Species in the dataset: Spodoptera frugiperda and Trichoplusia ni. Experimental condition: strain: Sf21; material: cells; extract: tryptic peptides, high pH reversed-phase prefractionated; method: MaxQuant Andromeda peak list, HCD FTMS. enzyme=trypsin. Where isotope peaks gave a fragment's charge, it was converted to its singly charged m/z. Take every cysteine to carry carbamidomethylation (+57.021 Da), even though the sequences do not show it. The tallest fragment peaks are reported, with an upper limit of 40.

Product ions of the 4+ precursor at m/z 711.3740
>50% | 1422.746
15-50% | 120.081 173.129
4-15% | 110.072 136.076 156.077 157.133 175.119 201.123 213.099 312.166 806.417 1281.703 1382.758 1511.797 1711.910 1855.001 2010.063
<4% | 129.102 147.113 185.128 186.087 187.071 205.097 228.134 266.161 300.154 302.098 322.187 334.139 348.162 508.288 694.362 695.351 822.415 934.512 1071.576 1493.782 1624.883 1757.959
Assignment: SIFGEDALANLSIETPLHKPNSPVVGH - secure, 99%
Formula: C127H200N34O40; Monoisotopic mass: 2841.4661 Da; Precursor mass error: +0.3 ppm; Backbone bonds with an ion: 14 of 26; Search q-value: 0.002; Peptide ends: one end was not made by the enzyme
Peaks accounted for:
173.129 a2
120.081 immonium F
201.123 b2
156.077 y1
1281.703 y12
806.417 y8
213.099 y2
110.072 immonium H
1711.910 y16
312.166 y3
2010.063 y19
1382.758 y13
1511.797 y14
157.133 int(AL-CO)
1071.576 y10
185.128 int(AL)
266.161 int(HK)
205.097 int(FG)
187.071 int(GE)
186.087 int(AN)
302.098 int(GED)
1624.883 y15
334.139 int(FGE)
300.154 int(DAL)
934.512 y9
228.134 int(NL)
508.288 y5
1493.782 y14-H2O